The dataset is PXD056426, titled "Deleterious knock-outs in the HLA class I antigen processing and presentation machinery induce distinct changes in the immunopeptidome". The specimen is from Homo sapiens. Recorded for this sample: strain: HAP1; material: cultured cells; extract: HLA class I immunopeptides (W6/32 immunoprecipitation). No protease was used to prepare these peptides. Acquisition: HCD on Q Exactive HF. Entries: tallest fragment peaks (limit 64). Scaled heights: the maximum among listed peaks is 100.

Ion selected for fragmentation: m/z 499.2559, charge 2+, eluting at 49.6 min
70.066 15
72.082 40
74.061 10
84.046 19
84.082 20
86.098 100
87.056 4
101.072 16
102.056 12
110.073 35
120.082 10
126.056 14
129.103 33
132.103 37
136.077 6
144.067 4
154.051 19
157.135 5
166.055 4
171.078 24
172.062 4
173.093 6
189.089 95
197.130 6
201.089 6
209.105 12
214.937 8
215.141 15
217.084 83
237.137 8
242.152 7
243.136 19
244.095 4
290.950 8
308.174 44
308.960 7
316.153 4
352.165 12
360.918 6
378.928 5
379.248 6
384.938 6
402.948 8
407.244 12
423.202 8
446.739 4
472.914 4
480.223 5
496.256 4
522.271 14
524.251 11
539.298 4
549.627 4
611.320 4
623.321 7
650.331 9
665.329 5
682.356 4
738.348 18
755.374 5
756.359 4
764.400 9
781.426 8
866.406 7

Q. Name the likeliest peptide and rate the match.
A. SEVAHVDQL [99%]

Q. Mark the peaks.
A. 132.103 is y1 +L; 611.320 is y5; 682.356 is y6 +A; 781.426 is y7 +V; 217.084 is b2 +SE; 316.153 is b3 +V; 524.251 is b5 +AH; 623.321 is b6 +V; 738.348 is b7 +D; 866.406 is b8 +Q; 242.152 is y2-H2O; 243.136 is y2-NH3; 665.329 is y6-NH3; 764.400 is y7-NH3; 189.089 is a2; 496.256 is a5; 209.105 is internal AH; 237.137 is internal HV; 244.095 is internal DQ; 308.174 is internal VAH; 352.165 is internal HVD; 407.244 is internal VAHV; 423.202 is internal AHVD; 480.223 is internal HVDQ; 72.082 is imm V; 84.046 is imm E-H2O; 86.098 is imm L/I; 101.072 is imm Q; 102.056 is imm E; 110.073 is imm H

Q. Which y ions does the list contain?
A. y1, y5, y6 and y7.

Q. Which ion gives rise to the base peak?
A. That's imm L/I at m/z 86.098, in other words the immonium ion of leucine or isoleucine.